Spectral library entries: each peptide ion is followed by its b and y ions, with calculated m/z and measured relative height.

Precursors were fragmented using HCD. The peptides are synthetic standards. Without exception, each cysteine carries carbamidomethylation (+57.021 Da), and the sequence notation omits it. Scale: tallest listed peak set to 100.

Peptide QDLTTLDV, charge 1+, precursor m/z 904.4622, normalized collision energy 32
mz[233.113] = 14 [y2]
mz[244.093] = 83 [b2]
mz[346.197] = 8 [y3]
mz[357.177] = 100 [b3]
mz[447.245] = 4 [y4]
mz[458.225] = 27 [b4]
mz[548.293] = 4 [y5]
mz[559.272] = 13 [b5]
mz[672.356] = 6 [b6]
mz[787.383] = 9 [b7]

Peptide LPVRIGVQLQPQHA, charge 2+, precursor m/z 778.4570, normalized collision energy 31
mz[227.114] = 94 [y2]
mz[432.277] = 6 [b8^2+]
mz[452.225] = 75 [y4]
mz[466.314] = 6 [b4]
mz[552.848] = 6 [b10^2+]
mz[721.915] = 6 [y13^2+]
mz[733.933] = 19 [b13^2+]
mz[735.488] = 6 [b7]
mz[863.546] = 12 [b8]
mz[976.630] = 19 [b9]
mz[1104.689] = 100 [b10]
mz[1329.800] = 38 [b12]

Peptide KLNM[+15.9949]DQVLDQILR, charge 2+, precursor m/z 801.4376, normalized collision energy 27
mz[175.119] = 33 [y1]
mz[529.346] = 100 [y4]
mz[618.292] = 33 [b5]
mz[644.373] = 33 [y5]
mz[757.457] = 67 [y6]
mz[984.584] = 67 [y8]
mz[1073.530] = 67 [b9]
mz[1099.611] = 33 [y9]

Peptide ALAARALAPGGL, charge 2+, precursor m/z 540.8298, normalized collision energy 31
mz[132.102] = 10 [y1]
mz[185.128] = 10 [b2]
mz[189.123] = 11 [y2]
mz[246.145] = 5 [y3]
mz[256.166] = 4 [b3]
mz[343.198] = 100 [y4]
mz[369.735] = 1 [b8^2+]
mz[414.235] = 20 [y5]
mz[418.261] = 1 [b9^2+]
mz[446.772] = 1 [b10^2+]
mz[475.283] = 3 [b11^2+]
mz[483.304] = 4 [b5]
mz[554.341] = 5 [b6]
mz[667.425] = 26 [b7]
mz[738.462] = 100 [b8]
mz[754.457] = 2 [y8]
mz[825.494] = 5 [y9]
mz[892.536] = 9 [b10]
mz[896.531] = 20 [y10]
mz[949.558] = 10 [b11]

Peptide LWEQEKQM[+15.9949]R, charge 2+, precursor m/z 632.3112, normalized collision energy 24
mz[175.119] = 12 [y1]
mz[300.171] = 75 [b2]
mz[322.154] = 12 [y2]
mz[418.208] = 12 [y6^2+]
mz[429.213] = 19 [b3]
mz[450.213] = 25 [y3]
mz[482.729] = 75 [y7^2+]
mz[575.769] = 81 [y8^2+]
mz[578.308] = 44 [y4]
mz[686.314] = 25 [b5]
mz[707.350] = 31 [y5]
mz[835.409] = 56 [y6]
mz[964.452] = 100 [y7]

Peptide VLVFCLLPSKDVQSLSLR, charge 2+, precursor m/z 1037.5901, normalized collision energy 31
mz[175.119] = 4 [y1]
mz[213.160] = 20 [b2]
mz[288.203] = 1 [y2]
mz[312.228] = 14 [b3]
mz[375.235] = 3 [y3]
mz[459.297] = 4 [b4]
mz[488.319] = 1 [y4]
mz[575.351] = 3 [y5]
mz[615.346] = 6 [y11^2+]
mz[619.327] = 9 [b5]
mz[671.888] = 3 [y12^2+]
mz[703.410] = 3 [y6]
mz[728.430] = 1 [y13^2+]
mz[732.411] = 16 [b6]
mz[802.478] = 12 [y7]
mz[808.445] = 4 [y14^2+]
mz[845.495] = 5 [b7]
mz[881.980] = 12 [y15^2+]
mz[917.505] = 6 [y8]
mz[931.514] = 6 [y16^2+]
mz[988.056] = 2 [y17^2+]
mz[1029.580] = 3 [b9]
mz[1045.600] = 2 [y9]
mz[1132.632] = 5 [y10]
mz[1229.685] = 100 [y11]
mz[1272.702] = 2 [b11]
mz[1342.769] = 17 [y12]
mz[1455.853] = 6 [y13]
mz[1615.884] = 4 [y14]
mz[1762.952] = 1 [y15]

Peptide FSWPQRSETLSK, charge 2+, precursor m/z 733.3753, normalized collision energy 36
mz[147.113] = 30 [y1]
mz[234.145] = 54 [y2]
mz[235.108] = 9 [b2]
mz[347.229] = 6 [y3]
mz[421.187] = 2 [b3]
mz[448.277] = 7 [y4]
mz[509.741] = 1 [b8^2+]
mz[523.285] = 28 [y9^2+]
mz[616.325] = 11 [y10^2+]
mz[659.841] = 7 [y11^2+]
mz[802.399] = 6 [b6]
mz[820.452] = 5 [y7]
mz[948.511] = 6 [y8]
mz[1018.474] = 16 [b8]
mz[1045.564] = 100 [y9]
mz[1119.522] = 25 [b9]
mz[1231.643] = 9 [y10]
mz[1232.606] = 14 [b10]
mz[1319.638] = 7 [b11]

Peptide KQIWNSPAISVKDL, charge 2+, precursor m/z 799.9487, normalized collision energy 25
mz[370.245] = 21 [b3]
mz[375.224] = 50 [y3]
mz[474.292] = 14 [y4]
mz[556.324] = 7 [b4]
mz[561.324] = 36 [y5]
mz[670.367] = 14 [b5]
mz[674.408] = 7 [y6]
mz[734.401] = 100 [b13^2+]
mz[757.399] = 7 [b6]
mz[842.498] = 14 [y8]
mz[925.489] = 7 [b8]
mz[929.530] = 14 [y9]
mz[1038.573] = 36 [b9]
mz[1043.573] = 14 [y10]
mz[1125.605] = 14 [b10]
mz[1224.674] = 29 [b11]
mz[1229.652] = 14 [y11]
mz[1342.737] = 14 [y12]

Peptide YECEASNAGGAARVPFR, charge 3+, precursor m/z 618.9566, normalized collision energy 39
mz[175.119] = 48 [y1]
mz[293.113] = 28 [b2]
mz[322.187] = 2 [y2]
mz[337.708] = 1 [y5^2+]
mz[373.227] = 2 [y6^2+]
mz[408.746] = 1 [y7^2+]
mz[419.240] = 33 [y3]
mz[437.256] = 6 [y8^2+]
mz[453.144] = 7 [b3]
mz[465.767] = 17 [y9^2+]
mz[501.286] = 23 [y10^2+]
mz[518.309] = 14 [y4]
mz[558.307] = 20 [y11^2+]
mz[601.823] = 59 [y12^2+]
mz[637.342] = 100 [y13^2+]
mz[701.863] = 50 [y14^2+]
mz[745.447] = 1 [y6]
mz[781.878] = 75 [y15^2+]
mz[846.400] = 16 [y16^2+]
mz[930.527] = 5 [y9]
mz[1001.564] = 3 [y10]
mz[1115.607] = 2 [y11]
mz[1202.639] = 2 [y12]

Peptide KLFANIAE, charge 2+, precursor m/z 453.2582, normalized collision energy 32
mz[148.060] = 100 [y1]
mz[219.098] = 43 [y2]
mz[242.186] = 4 [b2]
mz[389.255] = 12 [b3]
mz[460.292] = 20 [b4]
mz[574.335] = 49 [b5]
mz[687.419] = 65 [b6]
mz[758.456] = 11 [b7]

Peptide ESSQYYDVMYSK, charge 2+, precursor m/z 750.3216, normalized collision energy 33
mz[147.113] = 24 [y1]
mz[217.082] = 20 [b2]
mz[234.145] = 66 [y2]
mz[397.208] = 77 [y3]
mz[432.173] = 6 [b4]
mz[453.207] = 2 [y7^2+]
mz[528.249] = 66 [y4]
mz[595.236] = 4 [b5]
mz[627.317] = 45 [y5]
mz[742.344] = 57 [y6]
mz[873.326] = 2 [b7]
mz[905.407] = 100 [y7]
mz[1068.471] = 82 [y8]
mz[1196.529] = 7 [y9]
mz[1283.561] = 11 [y10]

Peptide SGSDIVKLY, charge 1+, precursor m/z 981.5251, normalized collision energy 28
mz[295.165] = 2 [y2]
mz[347.120] = 20 [b4]
mz[423.260] = 45 [y3]
mz[460.204] = 46 [b5]
mz[522.329] = 14 [y4]
mz[559.272] = 43 [b6]
mz[635.413] = 3 [y5]
mz[687.367] = 17 [b7]
mz[800.451] = 100 [b8]